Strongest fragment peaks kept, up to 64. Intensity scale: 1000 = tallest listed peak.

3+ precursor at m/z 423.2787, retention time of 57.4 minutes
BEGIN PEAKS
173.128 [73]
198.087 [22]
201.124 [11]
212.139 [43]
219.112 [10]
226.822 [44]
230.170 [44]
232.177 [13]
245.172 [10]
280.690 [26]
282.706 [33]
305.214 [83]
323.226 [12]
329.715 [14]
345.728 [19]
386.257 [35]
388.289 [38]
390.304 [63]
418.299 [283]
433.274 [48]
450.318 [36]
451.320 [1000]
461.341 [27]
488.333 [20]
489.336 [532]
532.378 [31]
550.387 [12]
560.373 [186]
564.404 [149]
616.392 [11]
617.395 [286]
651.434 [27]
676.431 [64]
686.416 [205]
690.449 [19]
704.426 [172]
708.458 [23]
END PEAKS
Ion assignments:
y1 +K[TMTpro] 451.320
y2 +L 564.404
y2++ 282.706
y3 +S 651.434
y4 +G 708.458
b1 +[TMTpro]-L 418.299
b2 +A 489.336
b3 +A 560.373
b4 +G 617.395
b5 +S 704.426
y4-H2O 690.449
y4-H2O++ 345.728
b5-H2O 686.416
a1 390.304
a2 461.341
a3 532.378
a5 676.431
int. SL-CO 173.128
int. SL 201.124
whole tag 305.214
Leading candidate: [TMTpro]-LAAGSLK[TMTpro]
Assignment confidence: almost certain
Competing matches: nothing close
PTMs: a TMTpro tag on the N-terminus and a TMTpro tag on K7
Elemental formula: C45[13C]14H104N10[15N]4O15
Precursor error: -1.1 ppm
Matched intensity: 88%
Backbone bonds with an ion: 6 of 6
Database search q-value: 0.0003
Neutral mass: 1266.814 Da
Stretches of unproven order: none

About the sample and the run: Protease used: trypsin. Spectrometer: Orbitrap Fusion Lumos.